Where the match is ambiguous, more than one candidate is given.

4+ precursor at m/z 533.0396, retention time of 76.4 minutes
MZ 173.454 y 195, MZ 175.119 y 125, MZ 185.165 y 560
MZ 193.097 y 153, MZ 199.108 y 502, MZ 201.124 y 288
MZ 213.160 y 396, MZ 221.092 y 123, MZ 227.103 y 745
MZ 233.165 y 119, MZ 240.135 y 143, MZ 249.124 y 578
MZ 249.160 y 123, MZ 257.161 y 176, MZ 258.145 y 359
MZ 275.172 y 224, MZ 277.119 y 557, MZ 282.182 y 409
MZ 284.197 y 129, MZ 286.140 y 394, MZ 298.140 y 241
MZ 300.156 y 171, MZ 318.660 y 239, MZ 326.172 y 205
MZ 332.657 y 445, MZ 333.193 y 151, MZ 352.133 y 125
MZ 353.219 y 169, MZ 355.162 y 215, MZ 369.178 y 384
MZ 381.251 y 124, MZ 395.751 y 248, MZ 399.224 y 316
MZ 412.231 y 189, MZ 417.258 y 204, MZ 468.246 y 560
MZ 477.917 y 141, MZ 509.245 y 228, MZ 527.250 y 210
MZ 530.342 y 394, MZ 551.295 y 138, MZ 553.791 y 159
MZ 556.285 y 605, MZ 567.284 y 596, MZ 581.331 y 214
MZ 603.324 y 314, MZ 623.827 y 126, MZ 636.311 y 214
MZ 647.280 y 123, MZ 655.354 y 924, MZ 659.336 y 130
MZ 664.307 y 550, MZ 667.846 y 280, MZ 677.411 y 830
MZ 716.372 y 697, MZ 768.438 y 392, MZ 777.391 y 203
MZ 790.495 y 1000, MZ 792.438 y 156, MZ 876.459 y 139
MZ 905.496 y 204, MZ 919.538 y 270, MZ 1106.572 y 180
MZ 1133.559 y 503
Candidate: IVADLSVPEVSNHIVGSHQK
Reliability: very strong
Mods: none | Calculated mass: 2128.1277 Da | Precursor mass error: +0.8 ppm | Matched intensity: 40% | Protein match: Proline--tRNA ligase (proS, Q8RIE2) | Stretches of unproven order: I1-V2, L5-V7, S11-N12, G16-S17, Q19-K20
Explained peaks: 185.165 is a_2, 213.160 is b_2, 257.161 is y_2-18, 258.145 is y_2-17, 275.172 is y_2, 284.197 is b_3, 286.140 is int VAD, 300.156 is int ADL, 326.172 is int VPE, 399.224 is b_4, 412.231 is y_3, 477.917 is y_13^3, 527.250 is int PEVSN, 553.791 is y_10^2, 556.285 is y_5, 581.331 is b_6-18, 603.324 is y_11^2, 655.354 is y_6, 659.336 is y_12-17^2, 664.307 is int PEVSNH, 667.846 is y_12^2, 716.372 is y_13^2, 768.438 is y_7, 905.496 is y_8, 1106.572 is y_10

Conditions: Organism of origin: Fusobacterium nucleatum subsp. nucleatum ATCC 23726. Experimental condition: strain: ATCC 23726; material: cells; genome: NZ_CP028109.1. The peptides come from proteins digested with trypsin. Peptides were fragmented with HCD and the spectra were recorded on Orbitrap Fusion.